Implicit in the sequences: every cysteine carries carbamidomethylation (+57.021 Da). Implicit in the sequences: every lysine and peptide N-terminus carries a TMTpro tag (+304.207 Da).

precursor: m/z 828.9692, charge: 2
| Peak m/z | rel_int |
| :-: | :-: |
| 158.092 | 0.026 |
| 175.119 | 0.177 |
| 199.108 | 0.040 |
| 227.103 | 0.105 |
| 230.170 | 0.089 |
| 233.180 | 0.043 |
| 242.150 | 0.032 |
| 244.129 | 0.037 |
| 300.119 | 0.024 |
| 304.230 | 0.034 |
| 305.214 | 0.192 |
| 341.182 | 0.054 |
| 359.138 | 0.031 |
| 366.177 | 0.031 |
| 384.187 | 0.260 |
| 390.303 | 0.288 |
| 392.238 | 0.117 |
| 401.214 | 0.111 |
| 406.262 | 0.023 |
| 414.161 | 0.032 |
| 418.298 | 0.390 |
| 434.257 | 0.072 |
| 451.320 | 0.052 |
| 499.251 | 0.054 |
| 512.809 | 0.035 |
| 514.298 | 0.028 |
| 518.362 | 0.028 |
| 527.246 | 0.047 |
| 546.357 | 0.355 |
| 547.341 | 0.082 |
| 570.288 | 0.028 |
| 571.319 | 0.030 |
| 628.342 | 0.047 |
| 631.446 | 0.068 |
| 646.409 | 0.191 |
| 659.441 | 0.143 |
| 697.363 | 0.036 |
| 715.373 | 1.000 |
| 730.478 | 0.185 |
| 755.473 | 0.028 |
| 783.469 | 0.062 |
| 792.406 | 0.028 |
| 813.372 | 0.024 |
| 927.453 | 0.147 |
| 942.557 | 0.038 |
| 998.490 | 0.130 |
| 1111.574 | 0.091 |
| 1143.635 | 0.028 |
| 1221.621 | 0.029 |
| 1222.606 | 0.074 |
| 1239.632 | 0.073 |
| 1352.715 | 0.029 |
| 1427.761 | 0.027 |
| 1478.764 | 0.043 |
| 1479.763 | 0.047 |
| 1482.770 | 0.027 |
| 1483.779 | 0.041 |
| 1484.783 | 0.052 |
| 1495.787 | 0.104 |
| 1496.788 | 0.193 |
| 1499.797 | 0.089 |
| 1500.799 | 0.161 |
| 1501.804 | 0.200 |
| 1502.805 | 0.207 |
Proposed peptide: IQIAPDSGGLPER, 0.99
Mods: only the fixed ones
Formula: C66[13C]7H122N18[15N]2O23
Calculated monoisotopic mass: 1655.9167 Da
Explained intensity: 65%
Protein's organism: Rattus norvegicus
Neutral mass: 1655.924 Da
Order taken from the database: P5-D6, P11-E12
Fragment matches:
158.092: y1-NH3
175.119: y1
199.108: int(PE-CO)
227.103: int(PE)
242.150: int(QI)
300.119: int(PDS)
305.214: tag ion
384.187: y3-NH3
390.303: a1
401.214: y3
414.161: int(PDSGG)
418.298: b1
514.298: y4
518.362: a2
527.246: int(PDSGGL)
546.357: b2
571.319: y5
628.342: y6
631.446: a3
659.441: b3
697.363: y7-H2O
715.373: y7
730.478: b4
813.372: y8-NH3
927.453: y9
942.557: b6
998.490: y10
1111.574: y11
1143.635: b9
1221.621: y12-H2O
1222.606: y12-NH3
1239.632: y12

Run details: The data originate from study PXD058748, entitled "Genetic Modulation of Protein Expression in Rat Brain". The sample material stems from Rattus norvegicus. Experimental condition: material: whole brain. The enzyme used for digestion was trypsin. The instrument was Orbitrap Fusion, and the fragmentation method was HCD.